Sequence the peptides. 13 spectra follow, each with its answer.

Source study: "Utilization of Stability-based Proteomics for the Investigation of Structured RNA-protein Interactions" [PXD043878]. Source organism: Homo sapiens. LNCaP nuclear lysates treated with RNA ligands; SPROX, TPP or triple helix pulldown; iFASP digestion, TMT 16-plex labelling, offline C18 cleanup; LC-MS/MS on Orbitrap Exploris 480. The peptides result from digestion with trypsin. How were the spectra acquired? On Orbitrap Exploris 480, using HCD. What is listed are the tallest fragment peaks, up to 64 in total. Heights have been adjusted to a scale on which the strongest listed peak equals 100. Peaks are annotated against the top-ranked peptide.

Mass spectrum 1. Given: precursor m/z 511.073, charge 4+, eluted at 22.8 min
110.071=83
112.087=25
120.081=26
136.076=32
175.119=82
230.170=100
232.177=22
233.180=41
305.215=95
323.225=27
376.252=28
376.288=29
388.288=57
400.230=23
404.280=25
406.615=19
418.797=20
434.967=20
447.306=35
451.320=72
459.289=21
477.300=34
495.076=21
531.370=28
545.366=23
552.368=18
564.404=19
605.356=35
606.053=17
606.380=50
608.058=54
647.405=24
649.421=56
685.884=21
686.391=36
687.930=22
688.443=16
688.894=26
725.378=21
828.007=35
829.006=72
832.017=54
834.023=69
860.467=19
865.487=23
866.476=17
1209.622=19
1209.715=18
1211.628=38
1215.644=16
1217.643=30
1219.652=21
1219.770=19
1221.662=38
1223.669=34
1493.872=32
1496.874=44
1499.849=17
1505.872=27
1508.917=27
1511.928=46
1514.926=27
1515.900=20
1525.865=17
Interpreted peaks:
mz,ion
112.087,immonium R-17
305.215,whole tag
376.288,a1
404.280,b1
418.797,b2^2+
447.306,b3^2+
451.320,y1
495.076,p-64^4+
545.366,b5^2+
552.368,y2
649.421,y3
687.930,b7-18^2+
Rank 1: (tmtpro)-VK(tmtpro)GPVRM(ox)PTK(tmtpro)
Confidence in the match: 90%

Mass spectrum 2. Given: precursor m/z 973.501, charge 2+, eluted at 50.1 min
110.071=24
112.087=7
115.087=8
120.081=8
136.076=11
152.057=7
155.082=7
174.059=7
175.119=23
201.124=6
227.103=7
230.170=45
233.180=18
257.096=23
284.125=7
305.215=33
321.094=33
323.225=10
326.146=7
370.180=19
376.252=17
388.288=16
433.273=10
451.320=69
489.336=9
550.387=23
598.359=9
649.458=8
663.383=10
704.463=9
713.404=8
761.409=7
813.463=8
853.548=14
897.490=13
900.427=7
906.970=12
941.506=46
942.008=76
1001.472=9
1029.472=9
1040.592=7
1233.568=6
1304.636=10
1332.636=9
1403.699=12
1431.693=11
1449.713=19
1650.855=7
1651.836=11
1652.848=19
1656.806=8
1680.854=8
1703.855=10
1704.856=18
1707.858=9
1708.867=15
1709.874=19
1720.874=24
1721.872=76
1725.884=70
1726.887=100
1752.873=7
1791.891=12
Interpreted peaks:
mz,ion
112.087,immonium R-17
120.081,immonium F
174.059,b1
257.096,b2-64
305.215,whole tag
321.094,b2
370.180,b3-64
451.320,y1
550.387,y2
598.359,y8^2+
649.458,y3
713.404,y10^2+
813.463,y12^2+
853.548,y5
900.427,b8-64
941.506,p-64^2+
942.008,p-64^2+ isotope
1029.472,b9-64
1431.693,b13-64
Rank 1: (ac)-MM(ox)LSTEGREGFVVK(tmtpro)
Confidence in the match: 90%
Other contenders: (ac)-M(ox)MLSTEGREGFVVK(tmtpro) 5%

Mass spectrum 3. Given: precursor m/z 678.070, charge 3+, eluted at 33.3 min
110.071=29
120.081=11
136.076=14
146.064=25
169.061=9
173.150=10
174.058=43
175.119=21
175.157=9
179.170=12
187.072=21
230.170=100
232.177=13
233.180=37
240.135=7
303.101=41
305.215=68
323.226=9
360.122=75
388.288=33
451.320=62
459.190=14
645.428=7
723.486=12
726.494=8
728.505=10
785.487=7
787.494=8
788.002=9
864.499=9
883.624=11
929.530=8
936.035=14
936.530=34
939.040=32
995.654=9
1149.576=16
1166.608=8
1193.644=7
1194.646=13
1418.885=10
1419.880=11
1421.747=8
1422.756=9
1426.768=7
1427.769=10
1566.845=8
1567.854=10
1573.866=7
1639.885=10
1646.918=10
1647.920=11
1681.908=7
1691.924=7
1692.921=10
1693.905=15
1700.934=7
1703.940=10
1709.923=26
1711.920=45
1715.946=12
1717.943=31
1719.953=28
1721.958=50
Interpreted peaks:
mz,ion
146.064,a1
174.058,b1
303.101,b2
305.215,whole tag
360.122,b3
451.320,y1
459.190,b4
883.624,y2
1149.576,b7
Rank 1: (ac)-MEGVEEK(tmtpro)K(tmtpro)K(tmtpro)
Confidence in the match: 99%

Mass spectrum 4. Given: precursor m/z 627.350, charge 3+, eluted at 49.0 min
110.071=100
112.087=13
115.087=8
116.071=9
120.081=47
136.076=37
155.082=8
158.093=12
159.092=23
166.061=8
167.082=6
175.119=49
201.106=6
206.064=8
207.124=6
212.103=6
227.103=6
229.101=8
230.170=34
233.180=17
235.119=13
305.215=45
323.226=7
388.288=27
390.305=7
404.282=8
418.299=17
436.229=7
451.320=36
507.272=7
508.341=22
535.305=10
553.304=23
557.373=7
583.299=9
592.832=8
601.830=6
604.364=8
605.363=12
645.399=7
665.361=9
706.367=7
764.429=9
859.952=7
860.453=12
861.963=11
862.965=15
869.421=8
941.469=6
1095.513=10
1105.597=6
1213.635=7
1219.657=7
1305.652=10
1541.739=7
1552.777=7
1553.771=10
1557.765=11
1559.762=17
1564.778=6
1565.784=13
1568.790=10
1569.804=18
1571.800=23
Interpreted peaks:
mz,ion
112.087,immonium R-17
120.081,immonium F
158.093,y1-17
175.119,y1
305.215,whole tag
436.229,y4
507.272,b2
583.299,y5
592.832,b5^2+
941.469,y8
Rank 1: (tmtpro)-SDK(tmtpro)MNIFGGFR
Confidence in the match: 99%

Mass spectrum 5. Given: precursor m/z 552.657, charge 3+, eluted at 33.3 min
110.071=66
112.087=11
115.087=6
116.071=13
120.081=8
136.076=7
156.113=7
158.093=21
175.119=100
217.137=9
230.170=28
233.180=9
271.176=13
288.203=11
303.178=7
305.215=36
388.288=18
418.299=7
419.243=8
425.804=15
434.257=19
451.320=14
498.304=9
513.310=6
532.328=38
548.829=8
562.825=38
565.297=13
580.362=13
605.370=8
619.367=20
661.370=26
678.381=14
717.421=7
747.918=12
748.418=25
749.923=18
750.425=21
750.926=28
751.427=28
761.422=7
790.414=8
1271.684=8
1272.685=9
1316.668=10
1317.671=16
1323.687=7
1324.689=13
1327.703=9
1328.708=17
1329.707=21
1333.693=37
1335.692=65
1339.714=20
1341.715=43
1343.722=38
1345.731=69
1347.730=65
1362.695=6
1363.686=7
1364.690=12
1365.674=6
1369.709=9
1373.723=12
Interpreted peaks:
mz,ion
112.087,immonium R-17
158.093,y1-17
175.119,y1
271.176,y2-17
288.203,y2
305.215,whole tag
419.243,y3
434.257,b1
498.304,b3^2+
532.328,y4
562.825,b4^2+
619.367,b5^2+
661.370,y5
790.414,y6
Rank 1: (tmtpro)-EK(tmtpro)EELMLR
Confidence in the match: 99%

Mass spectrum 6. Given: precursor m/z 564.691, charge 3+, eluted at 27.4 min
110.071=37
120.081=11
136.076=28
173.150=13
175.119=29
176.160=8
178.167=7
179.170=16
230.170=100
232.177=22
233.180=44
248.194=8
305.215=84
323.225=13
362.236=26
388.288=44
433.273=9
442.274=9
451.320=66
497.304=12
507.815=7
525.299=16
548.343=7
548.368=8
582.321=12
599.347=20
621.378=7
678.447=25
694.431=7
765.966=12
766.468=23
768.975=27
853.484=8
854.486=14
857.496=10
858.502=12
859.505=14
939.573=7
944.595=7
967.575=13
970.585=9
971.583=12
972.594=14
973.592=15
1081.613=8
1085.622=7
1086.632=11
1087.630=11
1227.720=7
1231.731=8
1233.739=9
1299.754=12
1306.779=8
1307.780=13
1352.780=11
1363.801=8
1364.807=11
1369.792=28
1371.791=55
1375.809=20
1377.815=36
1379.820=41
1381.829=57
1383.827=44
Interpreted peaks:
mz,ion
136.076,immonium Y
305.215,whole tag
362.236,b1
451.320,y1
497.304,a2
507.815,b4^2+
525.299,b2
582.321,b3
621.378,b6^2+
678.447,y3
Rank 1: (tmtpro)-GYGK(tmtpro)INK(tmtpro)
Confidence in the match: 95%

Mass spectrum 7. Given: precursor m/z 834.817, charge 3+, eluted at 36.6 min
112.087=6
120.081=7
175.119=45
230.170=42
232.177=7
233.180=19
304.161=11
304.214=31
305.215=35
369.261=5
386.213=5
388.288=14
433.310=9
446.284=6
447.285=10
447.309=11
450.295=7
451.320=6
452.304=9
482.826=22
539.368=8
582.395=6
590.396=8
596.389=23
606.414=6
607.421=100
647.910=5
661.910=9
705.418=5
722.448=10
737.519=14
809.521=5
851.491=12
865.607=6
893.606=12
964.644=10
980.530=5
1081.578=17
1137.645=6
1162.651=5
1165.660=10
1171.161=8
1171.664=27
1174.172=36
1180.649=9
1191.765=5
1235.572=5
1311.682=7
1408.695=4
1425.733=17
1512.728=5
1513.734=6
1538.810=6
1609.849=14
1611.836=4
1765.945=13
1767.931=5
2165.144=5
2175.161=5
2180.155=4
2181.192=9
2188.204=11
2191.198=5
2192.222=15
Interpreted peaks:
mz,ion
112.087,immonium R-17
175.119,y1
304.214,y2^2+
305.215,whole tag
369.261,b1^2+
447.309,b3^2+
482.826,b4^2+
539.368,b5^2+
590.396,y2-17
596.389,b6^2+
607.421,y2
661.910,b7^2+
705.418,y3-17
722.448,y3
737.519,b1
851.491,y4
865.607,a3
893.606,b3
964.644,b4
980.530,y5
1081.578,y6
1180.649,y7
1191.765,b6
1311.682,y8
1408.695,y9-17
1425.733,y9
1538.810,y10
1609.849,y11
1765.945,y13
Rank 1: (tmtpro)-K(tmtpro)GVAINMVTEEDK(tmtpro)R
Confidence in the match: 99%

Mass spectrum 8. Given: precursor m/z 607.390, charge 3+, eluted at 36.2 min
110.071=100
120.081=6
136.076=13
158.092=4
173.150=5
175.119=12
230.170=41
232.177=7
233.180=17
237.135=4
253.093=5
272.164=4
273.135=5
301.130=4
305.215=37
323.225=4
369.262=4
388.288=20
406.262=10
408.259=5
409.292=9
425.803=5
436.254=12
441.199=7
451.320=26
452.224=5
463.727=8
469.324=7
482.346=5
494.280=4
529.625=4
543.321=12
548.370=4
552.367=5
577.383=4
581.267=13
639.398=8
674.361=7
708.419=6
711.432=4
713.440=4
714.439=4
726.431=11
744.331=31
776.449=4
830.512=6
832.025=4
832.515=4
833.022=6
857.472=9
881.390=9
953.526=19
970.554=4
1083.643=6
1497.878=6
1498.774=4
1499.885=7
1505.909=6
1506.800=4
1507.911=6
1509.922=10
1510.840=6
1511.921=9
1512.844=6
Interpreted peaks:
mz,ion
305.215,whole tag
369.262,b1^2+
425.803,b2^2+
451.320,y1
482.346,b3^2+
552.367,y2
639.398,y3
708.419,y4-18
726.431,y4
857.472,y5
953.526,y6-17
970.554,y6
1083.643,y7
Rank 1: (tmtpro)-K(tmtpro)LLMSSTK(tmtpro)
Confidence in the match: 99%

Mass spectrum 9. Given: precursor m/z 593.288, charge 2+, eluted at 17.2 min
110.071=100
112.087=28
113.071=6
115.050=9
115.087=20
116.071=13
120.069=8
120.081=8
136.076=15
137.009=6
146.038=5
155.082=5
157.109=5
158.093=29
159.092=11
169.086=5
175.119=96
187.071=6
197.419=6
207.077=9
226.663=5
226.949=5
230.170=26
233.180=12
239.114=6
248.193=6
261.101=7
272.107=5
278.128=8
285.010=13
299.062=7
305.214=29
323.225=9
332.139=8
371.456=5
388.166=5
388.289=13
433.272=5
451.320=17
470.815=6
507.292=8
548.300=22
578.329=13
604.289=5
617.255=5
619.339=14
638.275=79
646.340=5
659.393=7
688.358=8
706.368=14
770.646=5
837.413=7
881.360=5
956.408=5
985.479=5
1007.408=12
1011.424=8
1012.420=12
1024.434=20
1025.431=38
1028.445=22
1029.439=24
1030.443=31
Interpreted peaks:
mz,ion
112.087,immonium R-17
157.109,y1-18
158.093,y1-17
175.119,y1
261.101,y2-17
278.128,y2
305.214,whole tag
332.139,y3-17
433.272,b2
548.300,b3
619.339,b4
638.275,y6
688.358,b5-18
706.368,b5
837.413,b6
Rank 1: (tmtpro)-GADASMACR
Confidence in the match: 99%

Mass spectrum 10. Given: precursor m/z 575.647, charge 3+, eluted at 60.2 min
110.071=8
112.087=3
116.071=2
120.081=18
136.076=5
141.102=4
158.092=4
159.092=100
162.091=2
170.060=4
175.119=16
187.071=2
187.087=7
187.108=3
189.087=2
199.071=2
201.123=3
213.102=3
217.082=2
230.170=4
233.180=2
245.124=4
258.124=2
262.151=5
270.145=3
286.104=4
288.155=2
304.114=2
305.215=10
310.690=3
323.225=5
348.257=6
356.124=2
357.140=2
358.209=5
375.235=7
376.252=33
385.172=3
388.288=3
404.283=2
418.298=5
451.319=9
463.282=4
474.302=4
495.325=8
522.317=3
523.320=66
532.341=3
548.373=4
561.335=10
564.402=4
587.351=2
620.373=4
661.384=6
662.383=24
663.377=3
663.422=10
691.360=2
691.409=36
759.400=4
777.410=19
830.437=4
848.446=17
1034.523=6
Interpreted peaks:
mz,ion
112.087,immonium R-17
120.081,immonium F
158.092,y1-17
159.092,immonium W
175.119,y1
187.071,int(AD)
187.108,int(SV)
189.087,int(TS)
199.071,int(DT-18)
201.123,int(LS)
217.082,int(DT)
245.124,y2-17
258.124,int(AW)
262.151,y2
270.145,int(TSV-18)
286.104,int(DTS-18)
288.155,int(TSV)
304.114,int(DTS)
305.215,whole tag
348.257,a1
358.209,y3-17
375.235,y3
376.252,b1
474.302,y4
495.325,a2
523.320,b2
561.335,y5
620.373,b3
662.383,y6
691.409,b4
759.400,y7-18
777.410,y7
830.437,y8-18
848.446,y8
1034.523,y9
Rank 1: (tmtpro)-AFPAWADTSVLSR
Confidence in the match: 99%

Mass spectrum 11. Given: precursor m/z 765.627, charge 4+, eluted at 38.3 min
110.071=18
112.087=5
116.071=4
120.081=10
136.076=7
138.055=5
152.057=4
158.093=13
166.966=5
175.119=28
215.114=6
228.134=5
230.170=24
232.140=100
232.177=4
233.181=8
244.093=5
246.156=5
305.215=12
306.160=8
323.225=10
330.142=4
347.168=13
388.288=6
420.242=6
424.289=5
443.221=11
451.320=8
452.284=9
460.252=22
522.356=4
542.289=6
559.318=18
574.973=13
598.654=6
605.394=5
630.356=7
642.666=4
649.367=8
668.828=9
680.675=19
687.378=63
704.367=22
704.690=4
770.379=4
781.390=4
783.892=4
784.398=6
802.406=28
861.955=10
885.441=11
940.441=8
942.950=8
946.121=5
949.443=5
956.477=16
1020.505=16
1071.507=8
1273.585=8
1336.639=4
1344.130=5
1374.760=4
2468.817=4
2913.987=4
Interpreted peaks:
mz,ion
110.071,immonium H
112.087,immonium R-17
120.081,immonium F
158.093,y1-17
175.119,y1
215.114,y2-17
228.134,int(GAV)
232.140,y2
244.093,int(DGA)
305.215,whole tag
330.142,y3-17
347.168,y3
424.289,a1
443.221,y4-17
452.284,b1
460.252,y4
542.289,y5-17
559.318,y5
574.973,b9^3+
598.654,b10^3+
630.356,y6
680.675,b12^3+
687.378,y7
704.367,b3
784.398,y8-18
802.406,y8
861.955,b9^2+
885.441,y9-64
949.443,y9
956.477,y10-64
1020.505,b12^2+
1071.507,y11-64
1273.585,y13-64
Rank 1: (tmtpro)-FHDK(tmtpro)RDAEDAMDAM(ox)DGAVLDGR
Confidence in the match: 98%

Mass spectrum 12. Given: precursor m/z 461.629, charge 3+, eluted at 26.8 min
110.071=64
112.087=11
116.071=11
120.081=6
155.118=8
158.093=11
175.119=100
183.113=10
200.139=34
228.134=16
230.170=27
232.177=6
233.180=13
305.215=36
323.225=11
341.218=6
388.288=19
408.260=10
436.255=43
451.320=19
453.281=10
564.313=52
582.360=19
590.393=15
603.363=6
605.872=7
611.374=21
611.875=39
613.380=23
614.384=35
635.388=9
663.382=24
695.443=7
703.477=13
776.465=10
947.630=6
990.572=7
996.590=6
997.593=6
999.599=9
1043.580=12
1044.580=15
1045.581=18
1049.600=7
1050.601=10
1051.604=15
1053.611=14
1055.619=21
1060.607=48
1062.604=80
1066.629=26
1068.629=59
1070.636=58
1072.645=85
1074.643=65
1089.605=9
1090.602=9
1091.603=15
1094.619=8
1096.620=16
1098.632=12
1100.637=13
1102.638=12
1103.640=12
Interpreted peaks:
mz,ion
112.087,immonium R-17
305.215,whole tag
408.260,a1
436.255,b1
451.320,y1
590.393,y2-17
635.388,a4
663.382,b4
703.477,y3-17
776.465,b5
947.630,y6
Rank 1: (tmtpro)-MGVALRK(tmtpro)
Confidence in the match: 85%
Other contenders: (tmtpro)-MGAVLRK(tmtpro) 5%

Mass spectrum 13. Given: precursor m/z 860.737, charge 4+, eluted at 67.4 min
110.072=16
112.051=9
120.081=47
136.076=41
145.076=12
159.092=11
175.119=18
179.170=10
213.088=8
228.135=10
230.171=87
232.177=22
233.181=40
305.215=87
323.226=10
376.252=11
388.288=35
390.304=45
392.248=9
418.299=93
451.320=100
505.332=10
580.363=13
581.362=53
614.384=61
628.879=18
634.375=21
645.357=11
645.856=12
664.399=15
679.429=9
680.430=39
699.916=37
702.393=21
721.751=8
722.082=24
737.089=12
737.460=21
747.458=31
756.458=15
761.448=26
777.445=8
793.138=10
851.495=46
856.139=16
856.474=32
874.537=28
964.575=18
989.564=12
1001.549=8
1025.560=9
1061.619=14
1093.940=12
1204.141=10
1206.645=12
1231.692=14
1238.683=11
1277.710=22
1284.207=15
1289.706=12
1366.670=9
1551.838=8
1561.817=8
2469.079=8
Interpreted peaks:
mz,ion
120.081,immonium F
136.076,immonium Y
228.135,int(NL)
305.215,whole tag
390.304,a1
418.299,b1
451.320,y1
581.362,b2
614.384,y2
680.430,b3
721.751,y12^3+
737.089,b14^3+
761.448,y3
851.495,b5
856.139,b17^3+
856.474,p-17^4+
874.537,y4
964.575,b6
989.564,y5
1231.692,y7
1238.683,y15^2+
1277.710,b9
Rank 1: (tmtpro)-IYVGNLPTDVREK(tmtpro)DLEDLFYK(tmtpro)
Confidence in the match: 99%